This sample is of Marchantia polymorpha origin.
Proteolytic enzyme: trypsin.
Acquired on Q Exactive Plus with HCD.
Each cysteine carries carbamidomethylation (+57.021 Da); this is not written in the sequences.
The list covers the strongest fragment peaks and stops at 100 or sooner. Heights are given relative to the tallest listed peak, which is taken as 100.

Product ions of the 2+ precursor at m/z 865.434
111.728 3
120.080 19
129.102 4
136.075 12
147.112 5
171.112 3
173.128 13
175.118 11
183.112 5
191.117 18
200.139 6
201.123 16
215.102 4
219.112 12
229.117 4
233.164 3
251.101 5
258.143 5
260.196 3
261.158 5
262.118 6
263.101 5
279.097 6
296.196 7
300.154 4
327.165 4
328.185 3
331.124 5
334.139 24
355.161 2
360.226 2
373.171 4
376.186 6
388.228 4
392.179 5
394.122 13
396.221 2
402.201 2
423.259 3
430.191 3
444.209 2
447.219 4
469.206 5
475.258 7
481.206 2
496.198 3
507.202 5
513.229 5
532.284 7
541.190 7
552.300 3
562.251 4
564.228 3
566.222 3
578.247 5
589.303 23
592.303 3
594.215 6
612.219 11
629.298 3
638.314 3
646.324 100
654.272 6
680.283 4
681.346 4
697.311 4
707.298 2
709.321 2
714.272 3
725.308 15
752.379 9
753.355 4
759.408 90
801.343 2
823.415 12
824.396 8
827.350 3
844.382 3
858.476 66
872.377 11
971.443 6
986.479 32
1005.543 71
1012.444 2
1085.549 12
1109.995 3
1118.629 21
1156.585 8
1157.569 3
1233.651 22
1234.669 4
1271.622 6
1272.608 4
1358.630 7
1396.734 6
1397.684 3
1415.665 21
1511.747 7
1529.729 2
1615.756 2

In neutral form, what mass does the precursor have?
With 1.00728 as the proton mass, (m/z − 1.00728) × 2 = 1728.853 Da.

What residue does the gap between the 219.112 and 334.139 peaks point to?
The difference is 115.027, which corresponds to aspartate (D), residue mass 115.027.

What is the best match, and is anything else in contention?
AFDYDLFVIGGGSGGVR - 0.99

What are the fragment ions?
120.08	imm. F
136.08	imm. Y
171.11	internal IG
175.12	y1
191.12	a2
201.12	internal DL-CO
219.11	b2
229.12	internal DL
233.16	internal LF-CO
251.10	internal DY-CO
261.16	internal LF
263.10	internal FD
279.10	internal DY
334.14	b3
360.23	internal LFV
376.19	internal DLF
388.23	y4
392.18	internal YDL
394.12	internal DYD
475.26	y5
532.28	y6
541.19	internal FDYD
589.30	y7
594.22	b5-H2O
612.22	b5
629.30	y8-NH3
646.32	y8
707.30	b6-H2O
725.31	b6
759.41	y9
844.38	a7
858.48	y10
872.38	b7
971.44	b8
1005.54	y11
1118.63	y12
1233.65	y13
1396.73	y14
1511.75	y15

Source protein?
Glutathione reductase (Mp_1g25390, A0AAF6AU61), residues 15 to 31 (other genes whose proteins hold it: 1).

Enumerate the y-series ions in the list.
y1, y4, y5, y6, y7, y8, y9, y10, y11, y12, y13, y14 and y15.